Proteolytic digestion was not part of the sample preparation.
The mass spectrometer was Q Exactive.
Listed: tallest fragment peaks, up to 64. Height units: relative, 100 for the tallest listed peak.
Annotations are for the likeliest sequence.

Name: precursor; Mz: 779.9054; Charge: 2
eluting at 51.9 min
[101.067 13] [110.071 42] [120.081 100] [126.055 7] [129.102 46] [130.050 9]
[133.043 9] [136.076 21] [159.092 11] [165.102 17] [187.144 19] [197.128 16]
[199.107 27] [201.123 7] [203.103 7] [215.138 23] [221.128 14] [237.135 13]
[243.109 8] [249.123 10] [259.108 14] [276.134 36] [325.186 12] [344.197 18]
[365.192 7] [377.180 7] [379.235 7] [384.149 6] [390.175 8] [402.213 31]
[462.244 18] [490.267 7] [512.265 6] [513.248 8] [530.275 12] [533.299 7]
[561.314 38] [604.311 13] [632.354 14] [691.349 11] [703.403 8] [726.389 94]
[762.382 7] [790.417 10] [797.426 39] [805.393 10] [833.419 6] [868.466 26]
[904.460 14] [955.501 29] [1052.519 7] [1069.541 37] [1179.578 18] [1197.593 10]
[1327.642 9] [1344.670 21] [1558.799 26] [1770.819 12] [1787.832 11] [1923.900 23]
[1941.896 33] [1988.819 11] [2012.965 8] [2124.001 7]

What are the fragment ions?
120.081 → immonium F
726.389 → y6
110.071 → immonium H
797.426 → y7
561.314 → PVQHV internal
1069.541 → y10
276.134 → FQ internal
402.213 → y3
955.501 → y9
868.466 → y8
1558.799 → precursor
215.138 → b2
1344.670 → y12
187.144 → a2
462.244 → PVQH internal
344.197 → b3-H2O
1179.578 → y11-H2O
197.128 → b2-H2O
221.128 → TF-CO internal
237.135 → HV internal
604.311 → b5
325.186 → PVQ internal
530.275 → y4
691.349 → b6
1197.593 → y11
249.123 → TF internal
1327.642 → y12-NH3
243.109 → QN internal
513.248 → y4-NH3
390.175 → FQN internal
762.382 → b7
490.267 → b4
1052.519 → y10-NH3
377.180 → TFQ internal
365.192 → VQH internal
833.419 → b8
512.265 → y4-H2O

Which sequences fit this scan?
#1 ITFQNSAAPVQHVF | 0.99

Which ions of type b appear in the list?
b2, b4, b5, b6, b7 and b8.

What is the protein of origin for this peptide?
Galectin-9 (Lgals9, O08573), residues 144 to 157.